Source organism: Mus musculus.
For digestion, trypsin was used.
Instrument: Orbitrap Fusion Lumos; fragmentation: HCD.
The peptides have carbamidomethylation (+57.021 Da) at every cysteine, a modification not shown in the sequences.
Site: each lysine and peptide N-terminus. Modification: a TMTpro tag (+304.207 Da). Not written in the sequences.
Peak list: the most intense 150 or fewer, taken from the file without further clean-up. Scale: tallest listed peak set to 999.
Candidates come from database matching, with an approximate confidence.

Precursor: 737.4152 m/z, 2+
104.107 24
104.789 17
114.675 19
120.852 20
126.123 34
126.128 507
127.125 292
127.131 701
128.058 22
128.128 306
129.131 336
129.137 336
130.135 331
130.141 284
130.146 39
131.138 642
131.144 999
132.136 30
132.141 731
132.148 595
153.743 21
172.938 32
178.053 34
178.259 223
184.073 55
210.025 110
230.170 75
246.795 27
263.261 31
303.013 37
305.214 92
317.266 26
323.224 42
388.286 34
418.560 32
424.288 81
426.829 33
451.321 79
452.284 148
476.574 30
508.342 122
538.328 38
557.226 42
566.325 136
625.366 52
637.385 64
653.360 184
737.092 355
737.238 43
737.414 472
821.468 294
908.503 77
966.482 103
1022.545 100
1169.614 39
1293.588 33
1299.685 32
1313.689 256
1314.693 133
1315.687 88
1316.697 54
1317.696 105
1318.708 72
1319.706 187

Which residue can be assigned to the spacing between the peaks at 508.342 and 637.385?
Difference 129.043, in line with glutamate (E) (residue mass 129.043).

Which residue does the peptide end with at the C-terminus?
Lysine [K].

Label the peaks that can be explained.
451.321: y1, 508.342: y2, 637.385: y3, 821.468: y5, 908.503: y6, 1022.545: y7, 452.284: b1, 566.325: b2, 653.360: b3, 966.482: b6, 424.288: a1, 538.328: a2, 625.366: a3, 737.414: precursor 2+, 305.214: whole tag, 126.123: reporter ion, 126.128: reporter ion, 127.125: reporter ion, 127.131: reporter ion, 128.128: reporter ion, 129.131: reporter ion, 129.137: reporter ion, 130.135: reporter ion, 130.141: reporter ion, 130.146: reporter ion, 131.138: reporter ion, 131.144: reporter ion, 132.136: reporter ion, 132.141: reporter ion, 132.148: reporter ion

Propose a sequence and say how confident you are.
FNSPSEGK (very strong, 99%)

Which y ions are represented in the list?
y1, y2, y3, y5, y6 and y7.

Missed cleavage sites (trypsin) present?
No, none.

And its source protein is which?
Isoform 4 of Transforming acidic coiled-coil-containing protein 2 (Tacc2, Q9JJG0-4), residues 211 to 218 (other genes whose proteins hold it: 2).